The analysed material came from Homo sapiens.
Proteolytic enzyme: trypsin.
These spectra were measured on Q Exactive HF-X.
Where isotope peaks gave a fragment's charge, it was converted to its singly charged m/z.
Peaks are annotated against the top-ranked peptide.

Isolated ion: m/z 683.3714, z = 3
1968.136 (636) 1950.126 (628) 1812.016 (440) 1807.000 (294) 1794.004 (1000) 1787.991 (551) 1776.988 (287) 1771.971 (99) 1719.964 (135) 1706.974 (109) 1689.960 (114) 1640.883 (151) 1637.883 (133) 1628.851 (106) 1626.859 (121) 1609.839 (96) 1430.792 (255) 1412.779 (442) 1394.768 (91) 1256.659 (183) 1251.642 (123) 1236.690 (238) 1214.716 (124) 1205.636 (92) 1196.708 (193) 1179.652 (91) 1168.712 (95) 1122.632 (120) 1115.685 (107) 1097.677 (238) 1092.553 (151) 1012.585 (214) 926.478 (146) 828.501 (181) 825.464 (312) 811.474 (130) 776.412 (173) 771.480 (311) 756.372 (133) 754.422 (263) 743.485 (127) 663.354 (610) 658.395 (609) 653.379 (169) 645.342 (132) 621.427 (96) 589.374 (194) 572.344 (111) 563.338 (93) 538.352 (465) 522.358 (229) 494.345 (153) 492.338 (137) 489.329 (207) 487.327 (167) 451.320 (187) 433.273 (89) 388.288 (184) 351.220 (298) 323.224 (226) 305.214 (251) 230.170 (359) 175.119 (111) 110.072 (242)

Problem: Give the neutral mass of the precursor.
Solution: The value is 2047.092 Da, the product of (m/z − 1.00728) and 3.

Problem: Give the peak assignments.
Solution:
- y(2), 538.352
- y(3), 653.379
- y(4), 754.422
- y(5), 825.464
- y(8), 1122.632
- y(9), 1179.652
- b(1), 433.273
- b(2), 589.374
- b(3), 756.372
- b(5), 926.478
- b(2)-NH3, 572.344
- b(3)-H3PO4, 658.395
- b(4)-H3PO4, 771.480
- b(5)-H3PO4, 828.501
- b(7)-H3PO4, 1012.585
- b(7)-H2O, 1092.553
- b(8)-H2O, 1205.636
- b(8)-H3PO4(2+), 563.338
- b(9)-H3PO4, 1196.708
- b(11)-H3PO4, 1412.779
- intact tag, 305.214

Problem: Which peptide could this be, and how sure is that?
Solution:
1. (+304.21)-QRS(+79.97)LGPSLATDK(+304.21)S (secure, 99%)

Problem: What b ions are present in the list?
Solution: b1, b2, b3 and b5.

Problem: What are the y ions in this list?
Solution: y2, y3, y4, y5, y8 and y9.

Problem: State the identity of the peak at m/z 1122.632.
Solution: The signal at m/z 1122.632 corresponds to y(8), namely the last 8 residues (PSLATDKS), charge 1+.